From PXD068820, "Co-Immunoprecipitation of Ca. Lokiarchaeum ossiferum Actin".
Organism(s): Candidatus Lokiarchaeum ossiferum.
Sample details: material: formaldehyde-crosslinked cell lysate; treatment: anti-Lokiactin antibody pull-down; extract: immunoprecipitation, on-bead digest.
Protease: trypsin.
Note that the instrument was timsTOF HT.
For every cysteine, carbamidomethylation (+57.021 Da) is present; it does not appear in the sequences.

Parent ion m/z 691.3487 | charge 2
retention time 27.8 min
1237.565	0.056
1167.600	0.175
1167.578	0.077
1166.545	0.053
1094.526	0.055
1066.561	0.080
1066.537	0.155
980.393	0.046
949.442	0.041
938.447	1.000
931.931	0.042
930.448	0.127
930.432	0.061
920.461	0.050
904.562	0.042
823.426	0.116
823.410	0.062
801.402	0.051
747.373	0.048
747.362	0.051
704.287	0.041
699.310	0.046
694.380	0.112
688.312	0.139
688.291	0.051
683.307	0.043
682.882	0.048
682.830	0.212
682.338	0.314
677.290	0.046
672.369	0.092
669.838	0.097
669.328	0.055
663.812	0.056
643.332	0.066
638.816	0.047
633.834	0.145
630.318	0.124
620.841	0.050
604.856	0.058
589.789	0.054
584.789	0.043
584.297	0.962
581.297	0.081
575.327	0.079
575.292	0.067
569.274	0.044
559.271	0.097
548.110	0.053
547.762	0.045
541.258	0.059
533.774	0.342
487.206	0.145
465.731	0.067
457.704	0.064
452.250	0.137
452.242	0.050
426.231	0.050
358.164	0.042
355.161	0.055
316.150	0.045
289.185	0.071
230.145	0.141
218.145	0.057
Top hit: DVTKDEIEYAAK (0.99)
Modifications: none
Molecular formula: C60H96N14O23
Monoisotopic mass: 1380.6773 Da
Precursor error: +4.0 ppm
Intensity explained: 66%
Backbone bonds with an ion: 9 of 11
Source protein: Pyruvate synthase subunit PorA (NEF87_002874, A0ABY6HVV1)
Residues: 366-377
Taxon: Candidatus Lokiarchaeum
Neutral mass: 1380.683 Da
Residues the ladder does not order: A10-K12
Peak identities:
ion	m/z
y8	938.447
y10^2+	584.297
y9^2+	533.774
prec-H2O^2+	682.338
prec-NH3^2+	682.830
y10	1167.600
y9	1066.537
y11^2+	633.834
internal DEIE	487.206
b6	688.312
y4	452.250
b8	930.448
y7	823.426
y6	694.380
b5	559.271
y5	581.297
y3	289.185
y10-H2O^2+	575.292
b8^2+	465.731
b5-H2O	541.258
b7	801.402
b4-H2O	426.231
b3	316.150